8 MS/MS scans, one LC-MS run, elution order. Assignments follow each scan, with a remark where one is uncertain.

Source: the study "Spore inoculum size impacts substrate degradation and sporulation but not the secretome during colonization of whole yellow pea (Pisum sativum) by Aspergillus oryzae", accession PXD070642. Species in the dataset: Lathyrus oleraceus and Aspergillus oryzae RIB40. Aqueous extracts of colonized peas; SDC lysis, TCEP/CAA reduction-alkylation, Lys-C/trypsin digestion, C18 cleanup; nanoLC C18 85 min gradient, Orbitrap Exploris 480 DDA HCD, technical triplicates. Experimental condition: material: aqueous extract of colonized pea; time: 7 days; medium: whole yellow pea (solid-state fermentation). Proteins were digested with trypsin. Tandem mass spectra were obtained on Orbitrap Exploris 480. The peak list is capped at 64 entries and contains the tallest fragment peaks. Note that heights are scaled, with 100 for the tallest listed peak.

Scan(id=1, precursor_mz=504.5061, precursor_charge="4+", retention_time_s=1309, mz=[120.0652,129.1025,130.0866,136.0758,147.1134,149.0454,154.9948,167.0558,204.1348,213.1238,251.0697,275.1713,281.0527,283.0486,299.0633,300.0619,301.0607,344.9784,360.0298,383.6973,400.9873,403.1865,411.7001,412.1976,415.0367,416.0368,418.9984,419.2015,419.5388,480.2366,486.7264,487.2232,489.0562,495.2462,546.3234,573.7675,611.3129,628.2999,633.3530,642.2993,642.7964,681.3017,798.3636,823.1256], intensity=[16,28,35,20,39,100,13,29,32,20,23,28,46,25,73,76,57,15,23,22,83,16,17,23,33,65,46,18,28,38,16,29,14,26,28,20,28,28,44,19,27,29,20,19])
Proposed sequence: GGQHVDSIGHGTHVSGTIAGK
Confidence: highly likely
Chemical formula: C84H135N29O29
Theoretical neutral mass: 2013.9980 Da
Peptide ends: one end was not made by the enzyme
Stretches of unproven order: G1-S7, G9-T12, G16-I18
Ion assignments: 129.1025 is y1-H2O | 130.0866 is y1-NH3 | 147.1134 is y1 | 204.1348 is y2 | 275.1713 is y3 | 546.3234 is y6 | 573.7675 is b12^2+ | 611.3129 is y13^2+ | 633.3530 is y7 | 642.2993 is b13^2+ | 642.7964 is b13^2+ iso1 | 681.3017 is b7

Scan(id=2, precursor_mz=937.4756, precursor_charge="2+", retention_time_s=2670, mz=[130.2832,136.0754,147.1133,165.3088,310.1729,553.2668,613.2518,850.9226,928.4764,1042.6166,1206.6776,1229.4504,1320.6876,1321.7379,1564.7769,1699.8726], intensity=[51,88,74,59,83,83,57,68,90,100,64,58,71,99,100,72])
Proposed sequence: VLRPVYNTVYDENYK picked at isotope +1
Confidence: more likely than not
Alternative assignments: VLRPVYNTVYDEN[Deamidated]YK - less likely
Ion assignments, assuming the first: 136.0754 is immonium Y | 147.1133 is y1 | 310.1729 is y2 | 553.2668 is y4 | 928.4764 is p-NH3^2+ | 1042.6166 is b9 | 1320.6876 is b11

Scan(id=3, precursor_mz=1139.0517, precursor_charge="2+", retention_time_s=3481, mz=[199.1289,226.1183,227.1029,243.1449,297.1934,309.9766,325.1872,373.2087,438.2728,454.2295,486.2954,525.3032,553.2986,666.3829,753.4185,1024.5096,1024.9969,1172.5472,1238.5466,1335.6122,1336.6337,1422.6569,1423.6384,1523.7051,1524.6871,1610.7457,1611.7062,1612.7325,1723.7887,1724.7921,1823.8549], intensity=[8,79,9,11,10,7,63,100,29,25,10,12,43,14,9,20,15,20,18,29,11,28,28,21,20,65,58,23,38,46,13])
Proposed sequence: DLPQVISTSYGENEQEIPEK picked at isotope +1
Confidence: almost certain
Chemical formula: C98H154N24O38
Theoretical neutral mass: 2275.0856 Da
Stretches of unproven order: D1-L2, P3-Q4, G11-E16, P18-K20
Ion assignments: 226.1183 is internal-PQ | 227.1029 is internal-PE | 325.1872 is internal-PQV | 373.2087 is y3 | 438.2728 is internal-LPQV | 454.2295 is b4 | 486.2954 is y4 | 525.3032 is a5 | 553.2986 is b5 | 666.3829 is b6 | 753.4185 is b7 | 1024.5096 is y18^2+ | 1172.5472 is y10 | 1335.6122 is y11 | 1422.6569 is y12 | 1523.7051 is y13 | 1610.7457 is y14 | 1723.7887 is y15 | 1724.7921 is y15 iso1

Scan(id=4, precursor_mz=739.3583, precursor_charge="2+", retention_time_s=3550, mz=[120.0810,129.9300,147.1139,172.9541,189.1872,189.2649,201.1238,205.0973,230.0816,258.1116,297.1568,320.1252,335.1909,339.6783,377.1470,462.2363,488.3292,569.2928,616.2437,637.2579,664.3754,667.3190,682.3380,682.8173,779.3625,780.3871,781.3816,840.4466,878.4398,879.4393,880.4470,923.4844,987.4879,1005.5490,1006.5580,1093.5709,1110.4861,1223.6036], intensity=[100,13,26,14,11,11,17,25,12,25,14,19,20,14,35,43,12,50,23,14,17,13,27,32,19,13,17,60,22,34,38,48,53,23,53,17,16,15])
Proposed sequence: FGDGIM[Oxidation]SAISFSTK picked at isotope +1
Confidence: almost certain
Chemical formula: C65H101N15O22S
Theoretical neutral mass: 1475.6966 Da
Stretches of unproven order: F1-G2, S7-I9, S10-F11, S12-T13
Ion assignments: 120.0810 is immonium F | 147.1139 is y1 | 201.1238 is internal-IS | 205.0973 is b2 | 320.1252 is b3 | 335.1909 is y3 | 377.1470 is b4 | 569.2928 is y5 | 637.2579 is b6 | 664.3754 is y6-H2O | 840.4466 is y8 | 923.4844 is y9-CH4SO | 987.4879 is y9

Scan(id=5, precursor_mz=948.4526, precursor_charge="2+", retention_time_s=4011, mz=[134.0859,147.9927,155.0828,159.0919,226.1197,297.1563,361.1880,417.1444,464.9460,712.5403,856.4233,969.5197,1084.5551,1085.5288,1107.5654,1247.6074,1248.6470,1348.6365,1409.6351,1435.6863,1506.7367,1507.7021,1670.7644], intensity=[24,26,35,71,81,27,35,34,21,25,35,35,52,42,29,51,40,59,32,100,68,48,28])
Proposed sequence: GPAYASTYDIFVTNGYR picked at isotope +1
Confidence: almost certain
Chemical formula: C87H123N21O27
Theoretical neutral mass: 1893.8897 Da
Stretches of unproven order: G1-P2, F11-R17
Ion assignments: 155.0828 is b2 | 226.1197 is b3 | 856.4233 is y7 | 969.5197 is y8 | 1084.5551 is y9 | 1247.6074 is y10 | 1348.6365 is y11 | 1435.6863 is y12 | 1506.7367 is y13

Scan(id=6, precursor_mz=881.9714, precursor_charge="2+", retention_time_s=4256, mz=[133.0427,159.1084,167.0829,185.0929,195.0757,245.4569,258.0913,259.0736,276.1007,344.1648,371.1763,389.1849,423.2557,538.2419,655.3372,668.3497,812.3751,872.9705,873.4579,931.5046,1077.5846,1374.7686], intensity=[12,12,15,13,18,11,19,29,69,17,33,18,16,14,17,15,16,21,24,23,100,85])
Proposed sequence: QM[Oxidation]IPSIPTEDLVYIK
Confidence: highly likely
Chemical formula: C80H131N17O25S
Theoretical neutral mass: 1761.9223 Da
Peptide ends: one end was not made by the enzyme
Stretches of unproven order: Q1-M2, P4-I6, P7-V12, Y13-K15
Ion assignments: 167.0829 is internal-PS-H2O | 185.0929 is internal-PS | 258.0913 is b2-H2O | 259.0736 is b2-NH3 | 276.1007 is b2 | 371.1763 is b3-H2O | 389.1849 is b3 | 423.2557 is y3 | 668.3497 is b6-H2O | 872.9705 is p-H2O^2+ | 873.4579 is p-NH3^2+ | 1077.5846 is y9 | 1374.7686 is y12

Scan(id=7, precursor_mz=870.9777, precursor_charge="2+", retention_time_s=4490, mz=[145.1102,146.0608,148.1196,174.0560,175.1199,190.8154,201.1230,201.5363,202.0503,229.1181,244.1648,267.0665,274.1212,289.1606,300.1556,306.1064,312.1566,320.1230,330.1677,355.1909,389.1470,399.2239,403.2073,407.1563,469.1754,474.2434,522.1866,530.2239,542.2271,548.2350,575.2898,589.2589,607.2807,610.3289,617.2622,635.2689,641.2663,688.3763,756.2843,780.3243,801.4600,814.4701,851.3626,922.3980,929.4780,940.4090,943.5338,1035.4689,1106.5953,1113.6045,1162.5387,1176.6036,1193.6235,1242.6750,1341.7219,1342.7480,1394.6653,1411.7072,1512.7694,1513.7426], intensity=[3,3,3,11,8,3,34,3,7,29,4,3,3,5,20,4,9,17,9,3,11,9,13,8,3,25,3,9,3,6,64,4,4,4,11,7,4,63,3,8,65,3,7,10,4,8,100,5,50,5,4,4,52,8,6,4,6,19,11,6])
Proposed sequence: VEAVVEAIDNITLEPK picked at isotope +1
Confidence: more likely than not
Ion assignments: 201.1230 is a2 | 229.1181 is b2 | 244.1648 is y2 | 300.1556 is b3 | 399.2239 is b4 | 814.4701 is y7 | 1113.6045 is y10 | 1341.7219 is y12

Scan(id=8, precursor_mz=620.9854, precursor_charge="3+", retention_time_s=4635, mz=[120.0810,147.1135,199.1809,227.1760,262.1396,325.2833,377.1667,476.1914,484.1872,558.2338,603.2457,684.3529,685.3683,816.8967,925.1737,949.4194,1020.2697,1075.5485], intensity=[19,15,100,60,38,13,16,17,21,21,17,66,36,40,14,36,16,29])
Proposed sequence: LLFGTDHPFFPPLDDK picked at isotope +2
Confidence: highly likely
Chemical formula: C90H127N19O24
Theoretical neutral mass: 1857.9301 Da
Stretches of unproven order: F3-H7, P8-F10, P11-L13
Ion assignments: 120.0810 is immonium F | 147.1135 is y1 | 199.1809 is a2 | 227.1760 is b2 | 262.1396 is y2 | 377.1667 is y3 | 684.3529 is y6 | 816.8967 is y14^2+ | 1075.5485 is y9